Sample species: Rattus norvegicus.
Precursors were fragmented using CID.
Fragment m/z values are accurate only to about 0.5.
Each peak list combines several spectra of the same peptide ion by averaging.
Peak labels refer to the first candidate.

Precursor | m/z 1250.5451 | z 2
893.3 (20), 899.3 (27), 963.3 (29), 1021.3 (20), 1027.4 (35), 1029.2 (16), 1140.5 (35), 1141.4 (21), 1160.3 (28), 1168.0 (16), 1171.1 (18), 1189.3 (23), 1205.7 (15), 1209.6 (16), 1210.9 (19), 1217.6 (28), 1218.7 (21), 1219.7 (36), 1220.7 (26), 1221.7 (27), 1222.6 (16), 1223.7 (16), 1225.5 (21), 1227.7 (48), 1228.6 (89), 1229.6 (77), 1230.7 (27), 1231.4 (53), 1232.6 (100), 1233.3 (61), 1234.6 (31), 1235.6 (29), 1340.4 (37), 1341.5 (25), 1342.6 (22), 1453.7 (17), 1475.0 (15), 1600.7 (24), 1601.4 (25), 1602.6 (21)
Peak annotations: {"899.3": "y7", "1027.4": "y8 +Q", "1140.5": "y9 +L", "1340.4": "y11 +SL", "1453.7": "y12 +L", "1600.7": "y13 +F", "1160.3": "b9", "1029.2": "b8-H2O or y17-H2O^2", "1141.4": "y9 13C", "1341.5": "y11 13C"}
Putative peptide: FDYEDTEFLSLLQM[+15.9949]M[+15.9949]GQMNR
ID confidence: tentative
Could also be: FDYEDTEFLSLLQM[+15.9949]MGQM[+15.9949]NR - speculative; FDYEDTEFLSLLQMM[+15.9949]GQM[+15.9949]NR - speculative
Protein match: Cytochrome P450 2A1 (Cyp2a1, P11711) | Position in protein: 190-209 | Species: Rattus norvegicus